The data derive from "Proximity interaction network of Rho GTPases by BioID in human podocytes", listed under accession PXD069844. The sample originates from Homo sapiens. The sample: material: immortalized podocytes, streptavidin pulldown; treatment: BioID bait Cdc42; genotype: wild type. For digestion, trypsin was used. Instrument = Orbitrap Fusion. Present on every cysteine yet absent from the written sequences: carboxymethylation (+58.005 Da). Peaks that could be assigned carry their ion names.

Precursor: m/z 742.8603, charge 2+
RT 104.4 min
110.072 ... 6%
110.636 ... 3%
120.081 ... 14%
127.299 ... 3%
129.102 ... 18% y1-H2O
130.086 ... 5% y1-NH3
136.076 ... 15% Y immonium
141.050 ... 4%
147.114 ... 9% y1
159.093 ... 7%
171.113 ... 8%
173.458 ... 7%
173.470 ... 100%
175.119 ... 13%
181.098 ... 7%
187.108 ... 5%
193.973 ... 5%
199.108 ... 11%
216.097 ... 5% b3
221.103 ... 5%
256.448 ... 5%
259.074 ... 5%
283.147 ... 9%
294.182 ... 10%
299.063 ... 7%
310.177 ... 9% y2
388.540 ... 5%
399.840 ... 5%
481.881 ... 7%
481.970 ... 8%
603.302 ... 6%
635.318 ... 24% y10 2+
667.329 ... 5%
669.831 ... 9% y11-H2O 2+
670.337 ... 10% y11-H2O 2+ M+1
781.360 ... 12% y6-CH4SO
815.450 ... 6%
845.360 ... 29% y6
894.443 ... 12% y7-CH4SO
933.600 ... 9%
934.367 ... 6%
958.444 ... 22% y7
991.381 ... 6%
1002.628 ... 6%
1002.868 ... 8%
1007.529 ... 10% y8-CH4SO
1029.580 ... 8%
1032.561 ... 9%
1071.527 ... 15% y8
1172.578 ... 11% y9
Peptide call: AGSPTLLNCLM[+15.9949]YK
Probability correct: 99%
Alternative assignments: nothing close
Chemical formula: C64H105N15O21S2
Calculated monoisotopic mass: 1483.7051 Da
Error: +0.6 ppm
Matched intensity: 40%
From protein: Dolichyl-diphosphooligosaccharide--protein glycosyltransferase subunit STT3B (STT3B, Q8TCJ2)
Residues: 707-719
Protein's organism: Homo sapiens